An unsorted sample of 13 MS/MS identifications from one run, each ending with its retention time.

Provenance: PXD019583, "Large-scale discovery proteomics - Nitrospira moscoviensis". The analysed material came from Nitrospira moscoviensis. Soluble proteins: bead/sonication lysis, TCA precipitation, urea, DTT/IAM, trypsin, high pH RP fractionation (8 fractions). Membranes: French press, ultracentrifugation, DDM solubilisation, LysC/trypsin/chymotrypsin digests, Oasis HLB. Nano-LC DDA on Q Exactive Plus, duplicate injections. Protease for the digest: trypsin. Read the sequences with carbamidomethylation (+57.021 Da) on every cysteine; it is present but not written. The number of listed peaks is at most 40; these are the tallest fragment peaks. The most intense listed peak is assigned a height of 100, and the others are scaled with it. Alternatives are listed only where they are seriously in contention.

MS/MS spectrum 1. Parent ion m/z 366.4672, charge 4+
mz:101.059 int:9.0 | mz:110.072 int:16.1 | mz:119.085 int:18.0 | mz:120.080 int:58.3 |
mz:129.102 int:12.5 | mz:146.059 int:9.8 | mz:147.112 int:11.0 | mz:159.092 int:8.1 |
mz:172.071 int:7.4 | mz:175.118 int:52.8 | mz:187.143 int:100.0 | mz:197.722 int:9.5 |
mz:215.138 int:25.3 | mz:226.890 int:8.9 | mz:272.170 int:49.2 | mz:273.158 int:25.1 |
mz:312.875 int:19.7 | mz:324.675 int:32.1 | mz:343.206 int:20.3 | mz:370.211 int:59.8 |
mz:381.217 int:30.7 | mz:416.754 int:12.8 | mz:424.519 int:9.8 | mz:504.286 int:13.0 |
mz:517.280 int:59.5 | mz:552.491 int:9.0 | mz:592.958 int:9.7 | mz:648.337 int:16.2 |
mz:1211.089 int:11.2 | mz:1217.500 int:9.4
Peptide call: KPADVHLVFLAPR, 99%
Ion assignments:
| m/z | ion |
|---|---|
| 110.072 | immonium H |
| 120.080 | immonium F |
| 175.118 | y1 |
| 272.170 | y2 |
| 324.675 | b6^2 |
| 343.206 | y3 |
| 381.217 | b7^2 |
| 504.286 | b9^2 |
| 648.337 | b6 |
Eluted at 47.9 min

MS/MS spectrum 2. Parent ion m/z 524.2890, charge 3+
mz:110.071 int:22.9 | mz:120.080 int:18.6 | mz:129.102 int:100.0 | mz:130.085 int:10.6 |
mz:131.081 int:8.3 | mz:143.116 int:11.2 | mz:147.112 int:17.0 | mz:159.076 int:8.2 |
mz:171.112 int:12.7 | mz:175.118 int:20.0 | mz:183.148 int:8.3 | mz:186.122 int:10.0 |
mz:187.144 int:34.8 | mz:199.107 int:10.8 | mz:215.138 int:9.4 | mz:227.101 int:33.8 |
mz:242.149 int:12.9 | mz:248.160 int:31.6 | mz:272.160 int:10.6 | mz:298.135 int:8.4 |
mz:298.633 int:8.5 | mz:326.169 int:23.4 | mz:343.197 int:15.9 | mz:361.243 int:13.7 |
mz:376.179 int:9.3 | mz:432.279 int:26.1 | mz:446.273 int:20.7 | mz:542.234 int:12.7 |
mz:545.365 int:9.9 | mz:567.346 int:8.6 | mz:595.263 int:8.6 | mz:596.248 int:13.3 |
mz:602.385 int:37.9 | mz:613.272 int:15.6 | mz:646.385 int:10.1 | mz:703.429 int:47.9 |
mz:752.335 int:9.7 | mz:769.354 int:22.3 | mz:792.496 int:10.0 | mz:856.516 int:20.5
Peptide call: QFHEAVGVTGLALTK, 99%
Ion assignments:
| m/z | ion |
|---|---|
| 110.071 | immonium H |
| 120.080 | immonium F |
| 129.102 | y1-18 |
| 130.085 | y1-17 |
| 131.081 | TG-28 internal |
| 143.116 | AV-28 internal |
| 147.112 | y1 |
| 159.076 | TG internal |
| 171.112 | AV internal |
| 187.144 | LT-28 internal |
| 215.138 | LT internal |
| 242.149 | GLA internal |
| 248.160 | y2 |
| 272.160 | TGL internal |
| 298.135 | b5-18^2 |
| 343.197 | TGLA internal |
| 361.243 | y3 |
| 376.179 | b7-18^2 |
| 432.279 | y4 |
| 542.234 | b4 |
| 545.365 | y5 |
| 595.263 | b5-18 |
| 596.248 | b5-17 |
| 602.385 | y6 |
| 613.272 | b5 |
| 703.429 | y7 |
| 752.335 | b7-17 |
| 769.354 | b7 |
Eluted at 51.3 min

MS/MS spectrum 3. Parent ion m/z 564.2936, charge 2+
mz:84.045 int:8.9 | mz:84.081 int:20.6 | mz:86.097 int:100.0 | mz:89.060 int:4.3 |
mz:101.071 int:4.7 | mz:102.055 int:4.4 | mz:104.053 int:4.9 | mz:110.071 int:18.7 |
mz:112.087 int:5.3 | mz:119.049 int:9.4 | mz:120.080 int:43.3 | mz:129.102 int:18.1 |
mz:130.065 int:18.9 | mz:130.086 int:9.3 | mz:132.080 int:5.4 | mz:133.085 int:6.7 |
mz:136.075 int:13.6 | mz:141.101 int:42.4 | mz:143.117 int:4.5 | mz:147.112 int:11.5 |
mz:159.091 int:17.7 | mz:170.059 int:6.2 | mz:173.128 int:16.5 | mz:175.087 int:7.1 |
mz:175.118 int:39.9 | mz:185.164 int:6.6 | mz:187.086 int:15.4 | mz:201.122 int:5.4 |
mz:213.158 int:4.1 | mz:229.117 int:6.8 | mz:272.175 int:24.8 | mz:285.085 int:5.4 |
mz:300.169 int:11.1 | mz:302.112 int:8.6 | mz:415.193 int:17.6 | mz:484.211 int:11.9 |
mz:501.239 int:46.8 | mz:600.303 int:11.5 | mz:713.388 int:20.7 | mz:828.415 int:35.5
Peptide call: LWDLVPNDR, 99%
Ion assignments:
| m/z | ion |
|---|---|
| 86.097 | immonium L/I |
| 112.087 | immonium R-17 |
| 159.091 | immonium W |
| 175.118 | y1 |
| 185.164 | LV-28 internal |
| 201.122 | DL-28 internal |
| 213.158 | LV internal |
| 229.117 | DL internal |
| 272.175 | a2 |
| 300.169 | b2 |
| 302.112 | WD internal |
| 415.193 | b3 |
| 484.211 | y4-17 |
| 501.239 | y4 |
| 600.303 | y5 |
| 713.388 | y6 |
| 828.415 | y7 |
Eluted at 63.7 min

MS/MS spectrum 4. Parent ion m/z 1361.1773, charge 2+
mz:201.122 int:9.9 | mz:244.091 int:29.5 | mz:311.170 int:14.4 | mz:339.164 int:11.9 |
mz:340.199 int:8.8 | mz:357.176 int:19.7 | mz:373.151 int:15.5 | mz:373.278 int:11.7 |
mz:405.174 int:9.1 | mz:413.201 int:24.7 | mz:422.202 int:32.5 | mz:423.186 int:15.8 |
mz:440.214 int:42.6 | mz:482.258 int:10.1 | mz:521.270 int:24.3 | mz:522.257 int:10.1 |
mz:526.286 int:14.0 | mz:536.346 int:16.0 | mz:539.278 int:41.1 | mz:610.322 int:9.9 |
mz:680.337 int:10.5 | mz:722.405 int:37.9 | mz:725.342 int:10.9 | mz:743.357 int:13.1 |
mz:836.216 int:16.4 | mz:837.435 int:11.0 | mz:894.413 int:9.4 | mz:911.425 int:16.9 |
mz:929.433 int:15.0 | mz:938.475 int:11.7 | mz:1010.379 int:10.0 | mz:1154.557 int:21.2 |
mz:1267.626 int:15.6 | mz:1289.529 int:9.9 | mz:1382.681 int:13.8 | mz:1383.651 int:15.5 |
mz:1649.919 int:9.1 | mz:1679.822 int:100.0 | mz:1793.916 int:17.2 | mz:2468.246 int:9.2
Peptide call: ENLTVADWIPTVDISETDGEYLIK, 99%
Ion assignments:
| m/z | ion |
|---|---|
| 201.122 | TV internal |
| 244.091 | b2 |
| 339.164 | b3-18 |
| 357.176 | b3 |
| 373.151 | ADW internal |
| 373.278 | y3 |
| 413.201 | PTVD internal |
| 440.214 | b4-18 |
| 526.286 | PTVDI internal |
| 536.346 | y4 |
| 539.278 | b5-18 |
| 610.322 | b6-18 |
| 722.405 | y6 |
| 725.342 | b7-18 |
| 743.357 | b7 |
| 837.435 | y7 |
| 911.425 | b8-18 |
| 929.433 | b8 |
| 938.475 | y8 |
| 1154.557 | y10 |
| 1267.626 | y11 |
| 1382.681 | y12 |
| 1679.822 | y15 |
Eluted at 103.4 min

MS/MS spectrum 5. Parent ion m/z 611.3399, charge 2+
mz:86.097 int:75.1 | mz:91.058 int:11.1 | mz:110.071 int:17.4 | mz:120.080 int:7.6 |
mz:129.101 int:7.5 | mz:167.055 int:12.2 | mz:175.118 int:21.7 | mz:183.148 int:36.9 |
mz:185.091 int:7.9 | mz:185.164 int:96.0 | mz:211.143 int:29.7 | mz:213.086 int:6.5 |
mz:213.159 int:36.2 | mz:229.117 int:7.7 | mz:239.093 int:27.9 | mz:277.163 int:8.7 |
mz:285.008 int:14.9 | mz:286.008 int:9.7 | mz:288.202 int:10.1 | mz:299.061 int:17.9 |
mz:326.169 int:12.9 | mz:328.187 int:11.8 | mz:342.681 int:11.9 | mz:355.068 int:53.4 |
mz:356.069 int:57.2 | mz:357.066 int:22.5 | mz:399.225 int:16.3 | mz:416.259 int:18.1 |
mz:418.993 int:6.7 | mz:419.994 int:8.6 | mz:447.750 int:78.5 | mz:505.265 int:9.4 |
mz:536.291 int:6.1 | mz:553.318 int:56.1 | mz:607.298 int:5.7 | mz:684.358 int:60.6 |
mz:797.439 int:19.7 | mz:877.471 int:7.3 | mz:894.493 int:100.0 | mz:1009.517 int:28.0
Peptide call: VLDPLMHQLR, 99%
Ion assignments:
| m/z | ion |
|---|---|
| 86.097 | immonium L/I |
| 110.071 | immonium H |
| 175.118 | y1 |
| 183.148 | PL-28 internal |
| 185.091 | DP-28 internal |
| 185.164 | a2 |
| 211.143 | PL internal |
| 213.086 | DP internal |
| 213.159 | b2 |
| 229.117 | LD internal |
| 288.202 | y2 |
| 326.169 | LDP internal |
| 328.187 | b3 |
| 342.681 | y5^2 |
| 399.225 | y6^2 |
| 416.259 | y3 |
| 447.750 | y7^2 |
| 505.265 | y8^2 |
| 536.291 | y4-17 |
| 553.318 | y4 |
| 607.298 | PLMHQ internal |
| 684.358 | y5 |
| 797.439 | y6 |
| 877.471 | y7-17 |
| 894.493 | y7 |
| 1009.517 | y8 |
Eluted at 48.2 min

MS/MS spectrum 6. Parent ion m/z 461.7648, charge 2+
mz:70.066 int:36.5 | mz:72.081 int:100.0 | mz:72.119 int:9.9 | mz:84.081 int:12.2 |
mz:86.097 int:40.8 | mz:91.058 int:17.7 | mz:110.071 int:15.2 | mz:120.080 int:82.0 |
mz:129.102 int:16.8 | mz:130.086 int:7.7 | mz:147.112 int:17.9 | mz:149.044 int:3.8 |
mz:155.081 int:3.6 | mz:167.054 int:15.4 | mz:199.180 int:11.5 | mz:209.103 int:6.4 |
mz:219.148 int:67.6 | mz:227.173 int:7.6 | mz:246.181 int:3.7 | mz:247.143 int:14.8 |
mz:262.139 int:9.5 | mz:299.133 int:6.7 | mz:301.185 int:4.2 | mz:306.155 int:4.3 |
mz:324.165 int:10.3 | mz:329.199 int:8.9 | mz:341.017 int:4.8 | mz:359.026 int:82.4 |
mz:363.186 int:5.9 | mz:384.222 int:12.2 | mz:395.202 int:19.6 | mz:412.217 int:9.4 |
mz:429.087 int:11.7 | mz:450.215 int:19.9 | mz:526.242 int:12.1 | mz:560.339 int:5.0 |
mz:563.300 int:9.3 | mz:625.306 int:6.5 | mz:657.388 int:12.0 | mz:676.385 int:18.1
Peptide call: FVLISTDK, 99%
Ion assignments:
| m/z | ion |
|---|---|
| 72.081 | immonium V |
| 84.081 | immonium K-17 |
| 86.097 | immonium L/I |
| 120.080 | immonium F |
| 129.102 | y1-18 |
| 130.086 | y1-17 |
| 147.112 | y1 |
| 199.180 | LI-28 internal |
| 219.148 | a2 |
| 227.173 | LI internal |
| 247.143 | b2 |
| 262.139 | y2 |
| 363.186 | y3 |
| 450.215 | y4 |
| 560.339 | b5 |
| 563.300 | y5 |
| 676.385 | y6 |
Likely interfering peptide: SVHAMVVPGSGLVK [z=3] - y2 246.181, b3 324.165, b4 395.202, b5 526.242, b6 625.306, y7 657.388
Eluted at 42.3 min

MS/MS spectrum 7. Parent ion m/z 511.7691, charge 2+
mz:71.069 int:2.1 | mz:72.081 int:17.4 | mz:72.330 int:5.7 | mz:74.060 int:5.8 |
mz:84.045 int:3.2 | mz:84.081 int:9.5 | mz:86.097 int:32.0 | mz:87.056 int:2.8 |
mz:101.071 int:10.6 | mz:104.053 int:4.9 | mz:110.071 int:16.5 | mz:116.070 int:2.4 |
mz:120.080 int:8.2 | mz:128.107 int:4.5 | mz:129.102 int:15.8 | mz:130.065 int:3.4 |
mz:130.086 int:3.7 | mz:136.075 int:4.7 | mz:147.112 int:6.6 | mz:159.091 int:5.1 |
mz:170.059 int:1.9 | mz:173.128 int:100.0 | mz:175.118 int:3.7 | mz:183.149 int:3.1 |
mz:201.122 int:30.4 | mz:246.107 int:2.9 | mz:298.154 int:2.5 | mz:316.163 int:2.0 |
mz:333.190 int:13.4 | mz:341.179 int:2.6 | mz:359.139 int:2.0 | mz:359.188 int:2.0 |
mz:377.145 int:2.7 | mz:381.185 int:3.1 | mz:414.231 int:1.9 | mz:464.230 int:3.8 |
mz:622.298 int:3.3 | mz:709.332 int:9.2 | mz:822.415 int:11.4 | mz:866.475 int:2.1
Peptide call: TVLSGTMWK, 99%
Ion assignments:
| m/z | ion |
|---|---|
| 72.081 | immonium V |
| 74.060 | a1 |
| 84.081 | immonium K-17 |
| 86.097 | immonium L/I |
| 104.053 | immonium M |
| 129.102 | y1-18 |
| 130.086 | y1-17 |
| 147.112 | y1 |
| 159.091 | immonium W |
| 173.128 | a2 |
| 201.122 | b2 |
| 246.107 | SGT internal |
| 316.163 | y2-17 |
| 333.190 | y2 |
| 359.188 | LSGT internal |
| 377.145 | SGTM internal |
| 464.230 | y3 |
| 622.298 | y5 |
| 709.332 | y6 |
| 822.415 | y7 |
Eluted at 48.9 min

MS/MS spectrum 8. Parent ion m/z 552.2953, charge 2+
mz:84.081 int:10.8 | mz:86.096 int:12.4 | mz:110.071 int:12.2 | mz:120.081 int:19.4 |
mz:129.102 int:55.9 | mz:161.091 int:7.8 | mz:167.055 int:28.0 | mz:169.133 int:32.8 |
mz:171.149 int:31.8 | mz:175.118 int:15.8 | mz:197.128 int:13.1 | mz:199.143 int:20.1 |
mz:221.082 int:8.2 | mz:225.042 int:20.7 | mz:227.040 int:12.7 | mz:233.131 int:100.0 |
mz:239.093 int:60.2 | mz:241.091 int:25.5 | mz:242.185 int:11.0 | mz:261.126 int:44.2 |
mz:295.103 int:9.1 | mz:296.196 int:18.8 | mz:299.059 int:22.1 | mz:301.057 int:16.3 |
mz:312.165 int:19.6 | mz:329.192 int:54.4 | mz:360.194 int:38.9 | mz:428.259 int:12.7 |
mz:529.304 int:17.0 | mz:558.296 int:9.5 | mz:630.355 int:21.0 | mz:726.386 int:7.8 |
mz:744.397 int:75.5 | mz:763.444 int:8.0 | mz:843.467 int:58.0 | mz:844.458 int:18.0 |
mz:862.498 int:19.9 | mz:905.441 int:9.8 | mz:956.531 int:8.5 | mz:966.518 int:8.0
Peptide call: M(ox)LVNTTVPGR, 99%
Ion assignments:
| m/z | ion |
|---|---|
| 86.096 | immonium L/I |
| 175.118 | y1 |
| 197.128 | b2-64 |
| 233.131 | a2 |
| 261.126 | b2 |
| 296.196 | b3-64 |
| 312.165 | y3-17 |
| 329.192 | y3 |
| 360.194 | b3 |
| 428.259 | y4 |
| 529.304 | y5 |
| 630.355 | y6 |
| 726.386 | y7-18 |
| 744.397 | y7 |
| 843.467 | y8 |
Eluted at 32.3 min

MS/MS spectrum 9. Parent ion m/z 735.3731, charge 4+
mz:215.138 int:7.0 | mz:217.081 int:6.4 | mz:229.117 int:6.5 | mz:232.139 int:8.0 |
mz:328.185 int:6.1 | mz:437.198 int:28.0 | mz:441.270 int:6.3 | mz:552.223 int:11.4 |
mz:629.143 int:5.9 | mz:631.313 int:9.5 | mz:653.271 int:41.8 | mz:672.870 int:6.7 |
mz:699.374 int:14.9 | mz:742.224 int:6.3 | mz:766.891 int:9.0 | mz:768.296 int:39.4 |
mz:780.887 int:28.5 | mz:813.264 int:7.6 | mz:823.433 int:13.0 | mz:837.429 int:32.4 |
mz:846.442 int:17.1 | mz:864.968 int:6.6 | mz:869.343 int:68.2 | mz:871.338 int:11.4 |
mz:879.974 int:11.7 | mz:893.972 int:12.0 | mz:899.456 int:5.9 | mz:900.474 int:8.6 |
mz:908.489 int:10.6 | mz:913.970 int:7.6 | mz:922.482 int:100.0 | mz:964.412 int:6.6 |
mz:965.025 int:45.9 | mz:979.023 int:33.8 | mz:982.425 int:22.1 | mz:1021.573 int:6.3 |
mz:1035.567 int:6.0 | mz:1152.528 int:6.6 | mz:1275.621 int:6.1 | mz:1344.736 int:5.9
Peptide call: DRGIGSLFVTNDREIIGILTDTDMMR, 99%
Ion assignments:
| m/z | ion |
|---|---|
| 215.138 | LT internal |
| 217.081 | TD internal |
| 437.198 | y3 |
| 552.223 | y4 |
| 653.271 | y5 |
| 699.374 | b7 |
| 768.296 | y6 |
| 780.887 | b14^2 |
| 837.429 | b15^2 |
| 846.442 | b8 |
| 869.343 | y7 |
| 893.972 | b16^2 |
| 913.970 | b17-17^2 |
| 922.482 | b17^2 |
| 964.412 | y8-18 |
| 979.023 | b18^2 |
| 982.425 | y8 |
| 1035.567 | b19^2 |
| 1152.528 | y10 |
| 1275.621 | b12 |
Eluted at 102.5 min

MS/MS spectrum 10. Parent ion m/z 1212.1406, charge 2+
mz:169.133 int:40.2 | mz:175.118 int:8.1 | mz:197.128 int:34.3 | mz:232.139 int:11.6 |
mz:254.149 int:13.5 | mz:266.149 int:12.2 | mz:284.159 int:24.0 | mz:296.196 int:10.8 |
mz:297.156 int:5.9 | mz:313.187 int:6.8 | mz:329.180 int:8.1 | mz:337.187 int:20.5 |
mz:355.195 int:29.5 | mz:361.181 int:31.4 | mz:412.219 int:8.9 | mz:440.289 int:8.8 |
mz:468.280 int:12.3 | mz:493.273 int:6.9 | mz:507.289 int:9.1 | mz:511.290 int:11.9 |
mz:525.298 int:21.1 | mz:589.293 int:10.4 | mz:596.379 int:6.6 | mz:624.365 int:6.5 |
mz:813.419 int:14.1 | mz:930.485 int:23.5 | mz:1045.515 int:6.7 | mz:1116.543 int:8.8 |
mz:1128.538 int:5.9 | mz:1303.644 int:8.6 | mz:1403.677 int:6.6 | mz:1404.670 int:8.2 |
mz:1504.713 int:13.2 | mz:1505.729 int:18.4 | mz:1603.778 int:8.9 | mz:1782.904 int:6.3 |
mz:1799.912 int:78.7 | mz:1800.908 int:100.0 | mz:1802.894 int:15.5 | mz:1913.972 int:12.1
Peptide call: GVPVSALPVVTTWADVIELDEGR, 99%
Ion assignments:
| m/z | ion |
|---|---|
| 175.118 | y1 |
| 232.139 | y2 |
| 254.149 | b3 |
| 266.149 | PVS-18 internal |
| 284.159 | PVS internal |
| 296.196 | VPV internal |
| 355.195 | PVSA internal |
| 361.181 | y3 |
| 468.280 | PVSAL internal |
| 493.273 | b6-18 |
| 511.290 | b6 |
| 589.293 | y5 |
| 624.365 | b7 |
| 813.419 | y7-18 |
| 930.485 | y8 |
| 1045.515 | y9 |
| 1116.543 | y10 |
| 1403.677 | y12 |
| 1404.670 | y12 isotope |
| 1504.713 | y13 |
| 1505.729 | y13 isotope |
| 1603.778 | y14 |
| 1782.904 | y16-17 |
| 1799.912 | y16 |
| 1800.908 | y16 isotope |
Eluted at 104.0 min

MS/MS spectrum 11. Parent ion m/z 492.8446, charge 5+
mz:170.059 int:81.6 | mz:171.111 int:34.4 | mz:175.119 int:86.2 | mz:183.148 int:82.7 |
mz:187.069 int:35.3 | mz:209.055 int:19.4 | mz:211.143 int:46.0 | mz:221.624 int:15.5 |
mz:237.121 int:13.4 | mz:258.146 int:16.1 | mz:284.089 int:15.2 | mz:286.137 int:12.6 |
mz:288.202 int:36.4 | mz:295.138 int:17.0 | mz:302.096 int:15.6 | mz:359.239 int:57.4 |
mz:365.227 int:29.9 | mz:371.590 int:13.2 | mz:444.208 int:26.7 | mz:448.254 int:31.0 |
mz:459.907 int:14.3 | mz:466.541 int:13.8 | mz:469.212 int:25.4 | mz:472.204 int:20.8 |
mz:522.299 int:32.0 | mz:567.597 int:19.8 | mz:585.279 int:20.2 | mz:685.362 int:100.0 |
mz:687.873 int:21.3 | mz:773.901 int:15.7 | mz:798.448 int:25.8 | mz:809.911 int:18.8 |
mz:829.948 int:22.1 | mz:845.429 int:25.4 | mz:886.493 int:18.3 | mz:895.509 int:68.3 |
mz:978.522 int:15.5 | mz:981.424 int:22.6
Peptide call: IGEDGLWAEDRWHPLYYAIR, 99%
Ion assignments:
| m/z | ion |
|---|---|
| 171.111 | b2 |
| 175.119 | y1 |
| 183.148 | PL-28 internal |
| 187.069 | GE internal |
| 211.143 | PL internal |
| 284.089 | GED-18 internal |
| 286.137 | DGL internal |
| 288.202 | y2 |
| 302.096 | GED internal |
| 359.239 | y3 |
| 444.208 | a5 |
| 448.254 | y7^2 |
| 472.204 | b5 |
| 522.299 | y4 |
| 585.279 | b6 |
| 685.362 | y5 |
| 687.873 | y10^2 |
| 798.448 | y6 |
| 809.911 | y12^2 |
| 845.429 | y13^2 |
| 895.509 | y7 |
Eluted at 86.1 min

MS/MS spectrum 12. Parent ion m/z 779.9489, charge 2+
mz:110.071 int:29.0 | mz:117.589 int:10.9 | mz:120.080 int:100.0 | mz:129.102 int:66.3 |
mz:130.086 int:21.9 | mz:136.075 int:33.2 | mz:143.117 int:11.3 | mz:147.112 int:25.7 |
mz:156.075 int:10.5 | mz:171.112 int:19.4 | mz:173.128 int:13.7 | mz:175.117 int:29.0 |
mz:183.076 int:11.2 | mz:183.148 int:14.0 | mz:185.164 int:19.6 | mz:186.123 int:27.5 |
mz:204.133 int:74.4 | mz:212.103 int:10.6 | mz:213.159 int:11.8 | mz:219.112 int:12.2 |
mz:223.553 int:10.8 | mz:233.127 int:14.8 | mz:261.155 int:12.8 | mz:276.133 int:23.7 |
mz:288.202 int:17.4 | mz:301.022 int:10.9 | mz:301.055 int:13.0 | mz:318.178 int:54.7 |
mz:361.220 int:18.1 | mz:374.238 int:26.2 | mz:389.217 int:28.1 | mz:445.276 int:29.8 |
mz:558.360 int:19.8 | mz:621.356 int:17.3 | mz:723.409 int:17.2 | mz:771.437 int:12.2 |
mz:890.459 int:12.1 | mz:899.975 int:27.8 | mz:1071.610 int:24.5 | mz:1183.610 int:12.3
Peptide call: LGFAVGNKDVLAGLGK, 99%
Ion assignments:
| m/z | ion |
|---|---|
| 120.080 | immonium F |
| 129.102 | y1-18 |
| 130.086 | y1-17 |
| 143.117 | a2 |
| 147.112 | y1 |
| 171.112 | b2 |
| 185.164 | VL-28 internal |
| 186.123 | y2-18 |
| 204.133 | y2 |
| 213.159 | VL internal |
| 219.112 | FA internal |
| 276.133 | GFA internal |
| 318.178 | b3 |
| 361.220 | a4 |
| 374.238 | y4 |
| 389.217 | b4 |
| 445.276 | y5 |
| 558.360 | y6 |
| 621.356 | y13^2 |
| 723.409 | y15^2 |
| 771.437 | prec-17^2 |
| 1071.610 | y11 |
Eluted at 67.7 min

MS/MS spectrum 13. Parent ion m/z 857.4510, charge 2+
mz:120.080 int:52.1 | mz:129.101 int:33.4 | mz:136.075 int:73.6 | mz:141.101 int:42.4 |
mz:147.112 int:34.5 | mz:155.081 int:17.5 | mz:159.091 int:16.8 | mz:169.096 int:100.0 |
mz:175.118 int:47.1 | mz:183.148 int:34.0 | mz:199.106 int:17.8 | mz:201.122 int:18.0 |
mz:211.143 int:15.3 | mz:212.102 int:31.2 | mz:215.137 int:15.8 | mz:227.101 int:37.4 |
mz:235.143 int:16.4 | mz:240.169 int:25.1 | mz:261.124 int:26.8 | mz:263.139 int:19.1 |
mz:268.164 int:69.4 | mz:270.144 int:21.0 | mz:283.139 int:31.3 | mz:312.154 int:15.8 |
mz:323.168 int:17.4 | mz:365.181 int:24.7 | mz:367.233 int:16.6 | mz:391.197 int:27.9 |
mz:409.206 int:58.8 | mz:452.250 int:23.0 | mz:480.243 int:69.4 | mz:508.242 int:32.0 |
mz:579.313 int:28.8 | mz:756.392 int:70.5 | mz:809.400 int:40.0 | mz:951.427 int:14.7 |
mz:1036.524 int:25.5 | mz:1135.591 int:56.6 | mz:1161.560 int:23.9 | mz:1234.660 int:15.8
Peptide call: (pyro)-QVTPAVVNITTVMTEK, 99%
Ion assignments:
| m/z | ion |
|---|---|
| 129.101 | y1-18 |
| 147.112 | y1 |
| 268.164 | PAV internal |
| 270.144 | TPA internal |
| 312.154 | b3 |
| 367.233 | PAVV internal |
| 391.197 | b4-18 |
| 409.206 | b4 |
| 452.250 | a5 |
| 480.243 | b5 |
| 508.242 | y4 |
| 579.313 | b6 |
| 809.400 | y7 |
| 1036.524 | y9 |
| 1135.591 | y10 |
| 1234.660 | y11 |
Eluted at 95.5 min